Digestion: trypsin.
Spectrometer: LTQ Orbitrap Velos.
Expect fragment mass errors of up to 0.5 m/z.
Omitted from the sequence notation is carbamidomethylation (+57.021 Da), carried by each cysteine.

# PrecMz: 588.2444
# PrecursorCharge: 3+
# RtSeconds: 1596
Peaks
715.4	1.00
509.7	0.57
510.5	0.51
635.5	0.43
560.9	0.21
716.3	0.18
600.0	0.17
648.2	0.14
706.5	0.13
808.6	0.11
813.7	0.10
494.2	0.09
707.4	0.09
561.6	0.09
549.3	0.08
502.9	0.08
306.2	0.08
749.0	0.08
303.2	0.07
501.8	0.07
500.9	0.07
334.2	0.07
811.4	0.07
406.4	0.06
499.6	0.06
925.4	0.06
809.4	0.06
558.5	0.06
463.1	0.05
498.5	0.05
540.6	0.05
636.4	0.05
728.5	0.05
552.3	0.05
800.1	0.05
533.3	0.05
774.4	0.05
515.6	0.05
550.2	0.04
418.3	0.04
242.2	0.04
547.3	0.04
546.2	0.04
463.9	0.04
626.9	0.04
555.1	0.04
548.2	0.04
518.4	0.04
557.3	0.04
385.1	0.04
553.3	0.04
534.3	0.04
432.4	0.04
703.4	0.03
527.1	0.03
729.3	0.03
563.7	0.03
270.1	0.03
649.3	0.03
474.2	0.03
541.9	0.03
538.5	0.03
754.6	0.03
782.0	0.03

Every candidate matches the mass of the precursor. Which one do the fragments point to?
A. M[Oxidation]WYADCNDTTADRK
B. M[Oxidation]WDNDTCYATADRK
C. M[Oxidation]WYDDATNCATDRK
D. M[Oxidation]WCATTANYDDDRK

Option D. Matched b and y fragment ions: 6 for A, 6 for B, 7 for C and 16 for D.

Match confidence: 0.99
Fragment matches: 303.2 = y2 | 306.2 = a2 | 334.2 = b2 | 418.3 = y3 | 494.2 = b3 | 533.3 = y4 | 549.3 = y9^2 or b9-H2O^2 | 600.0 = y10^2 | 635.5 = y11^2 | 648.2 = y5 or b5-H2O | 706.5 = y12-H2O^2 | 715.4 = y12^2 | 808.6 = y13^2 | 811.4 = y6 | 925.4 = y7